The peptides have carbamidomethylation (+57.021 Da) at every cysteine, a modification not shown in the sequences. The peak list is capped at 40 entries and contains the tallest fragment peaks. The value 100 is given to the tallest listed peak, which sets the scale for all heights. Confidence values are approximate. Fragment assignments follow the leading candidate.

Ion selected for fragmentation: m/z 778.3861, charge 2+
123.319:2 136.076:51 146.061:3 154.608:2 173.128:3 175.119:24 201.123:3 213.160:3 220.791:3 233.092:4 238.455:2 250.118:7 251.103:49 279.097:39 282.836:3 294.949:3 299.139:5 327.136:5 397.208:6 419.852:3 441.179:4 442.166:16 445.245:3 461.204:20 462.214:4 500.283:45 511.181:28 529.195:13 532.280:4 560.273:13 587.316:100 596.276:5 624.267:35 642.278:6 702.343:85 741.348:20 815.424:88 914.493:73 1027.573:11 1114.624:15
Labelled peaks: y1 at 175.119, y4 at 500.283, y5 at 587.316, y6 at 702.343, y7 at 815.424, y8 at 914.493, y9 at 1027.573, y10 at 1114.624, b2 at 279.097, b3 at 442.166, b4 at 529.195, b5 at 642.278, b6 at 741.348, b4-H2O at 511.181, b5-H2O at 624.267, a2 at 251.103, internal-SL-CO at 173.128, internal-SL at 201.123, internal-LV at 213.160, internal-YY-CO at 299.139, internal-YY at 327.136, imm. Y at 136.076
Peptide: N(+0.98)YYSLVLDSPLDR
Match probability: 99%
Other candidates: n/a
Modified residues: deamidation on N1; Formula: C70H106N16O24; Precursor mass error: +0.7 ppm; Neutral mass: 1554.758 Da; Order taken from the database: N1-Y2, P10-D12

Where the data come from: Sample organism: Homo sapiens. Proteins were cut into peptides with trypsin. Ion dissociation was performed by HCD.